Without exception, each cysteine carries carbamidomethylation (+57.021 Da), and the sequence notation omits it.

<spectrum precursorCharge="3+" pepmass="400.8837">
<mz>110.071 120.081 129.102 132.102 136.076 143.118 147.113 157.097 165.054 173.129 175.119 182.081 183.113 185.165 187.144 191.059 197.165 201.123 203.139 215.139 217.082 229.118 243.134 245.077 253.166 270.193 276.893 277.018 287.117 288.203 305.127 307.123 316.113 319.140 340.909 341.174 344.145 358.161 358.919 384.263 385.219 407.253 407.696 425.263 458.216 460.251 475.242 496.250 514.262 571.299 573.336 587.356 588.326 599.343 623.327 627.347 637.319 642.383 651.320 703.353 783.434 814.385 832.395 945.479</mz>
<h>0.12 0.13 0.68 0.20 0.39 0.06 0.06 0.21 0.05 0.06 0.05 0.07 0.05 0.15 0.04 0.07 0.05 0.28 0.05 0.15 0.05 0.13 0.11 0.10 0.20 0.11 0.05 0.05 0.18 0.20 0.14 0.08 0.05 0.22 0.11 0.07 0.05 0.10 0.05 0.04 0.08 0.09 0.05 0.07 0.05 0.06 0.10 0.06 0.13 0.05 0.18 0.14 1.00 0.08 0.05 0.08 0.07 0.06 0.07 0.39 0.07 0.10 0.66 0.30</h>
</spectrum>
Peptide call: VGVIEDIRHY [0.99]
Mods: none
Chemical formula: C54H85N15O16
Calculated monoisotopic mass: 1199.6299 Da
Share of listed intensity explained: 63%
Cleavages seen: 8 of 9
Order taken from the database: V1-G2
Fragment ions: y_4+ = 588.33; a_2+ = 129.10; y_6+ = 832.40; Y immonium = 136.08; y_5+ = 703.35; y_7+ = 945.48; DI-CO internal = 201.12; y_2+ = 319.14; b_2+ = 157.10; IE-CO internal = 215.14; y_8-NH3++ = 514.26; DI internal = 229.12; H immonium = 110.07; IR internal = 270.19; IE internal = 243.13; IED internal = 358.16; y_3+ = 475.24; ED internal = 245.08; y_6-H2O+ = 814.39; IRH internal = 407.25; DIR internal = 385.22; y_1+ = 182.08; ED-CO internal = 217.08; y_6-H2O++ = 407.70; y_4-NH3+ = 571.30; y_3-NH3+ = 458.22

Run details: Sampled organism(s): Caenorhabditis elegans. Recorded for this sample: strain: syp-4::ha(ie29); gfp::cosa-1(meIs8); genotype: HA-tagged SYP-4, GFP-tagged COSA-1; material: meiotic nuclei from germline; time: young adult (48 hours after L1); medium: peptone-enriched nematode growth medium with E. coli OP50; treatment: bait: anti-HA antibody (SYP-4::HA); extract: anti-HA immunoprecipitation, in-gel digestion. The digesting enzyme was chymotrypsin.